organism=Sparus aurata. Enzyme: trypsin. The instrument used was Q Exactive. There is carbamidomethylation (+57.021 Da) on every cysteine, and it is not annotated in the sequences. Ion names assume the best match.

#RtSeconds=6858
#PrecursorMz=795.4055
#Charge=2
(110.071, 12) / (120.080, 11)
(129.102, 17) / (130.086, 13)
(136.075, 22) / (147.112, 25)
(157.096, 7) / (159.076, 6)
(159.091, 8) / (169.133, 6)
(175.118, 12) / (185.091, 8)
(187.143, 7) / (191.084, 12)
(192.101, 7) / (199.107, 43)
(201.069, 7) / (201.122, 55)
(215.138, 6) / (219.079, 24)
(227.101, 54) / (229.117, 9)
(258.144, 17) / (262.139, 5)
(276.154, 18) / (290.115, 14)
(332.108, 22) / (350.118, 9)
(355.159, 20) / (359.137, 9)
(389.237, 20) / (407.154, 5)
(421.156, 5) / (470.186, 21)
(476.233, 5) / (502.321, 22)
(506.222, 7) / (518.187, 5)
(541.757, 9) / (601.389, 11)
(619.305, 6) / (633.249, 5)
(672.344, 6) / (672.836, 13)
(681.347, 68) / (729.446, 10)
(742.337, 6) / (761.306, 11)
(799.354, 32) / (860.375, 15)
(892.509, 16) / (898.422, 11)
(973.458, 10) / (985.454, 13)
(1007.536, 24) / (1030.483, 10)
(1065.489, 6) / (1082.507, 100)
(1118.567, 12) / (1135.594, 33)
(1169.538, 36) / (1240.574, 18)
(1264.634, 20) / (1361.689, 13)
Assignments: {"y1-H2O": 129.102, "y1-NH3": 130.086, "Imm-Y": 136.075, "y1": 147.112, "a2": 201.122, "b2": 229.117, "y2-H2O": 258.144, "y2": 276.154, "int PEQ": 355.159, "y3": 389.237, "int QDY": 407.154, "int PEQD": 470.186, "y4": 502.321, "int DYQV": 506.222, "y5": 601.389, "int PEQDY": 633.249, "y11-H2O++": 672.344, "y11-NH3++": 672.836, "y11++": 681.347, "y6": 729.446, "int PEQDYQ": 761.306, "y7": 892.509, "y8": 1007.536, "y9-NH3": 1118.567, "y9": 1135.594, "y10": 1264.634, "y11": 1361.689}
Possible identities:
1) DLPEQDYQVLLEK	0.99
Calculated mass: 1588.7985 Da
Mass error: -1.3 ppm
Share of listed intensity explained: 47%
Backbone bonds with an ion: 11 of 12
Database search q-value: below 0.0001
Protein: Uncharacterized LOC115582431 (LOC115582431, A0A671USS1)
Organism: Sparus aurata
Observed mass: 1588.796 Da
Order not shown by the fragments: D1-L2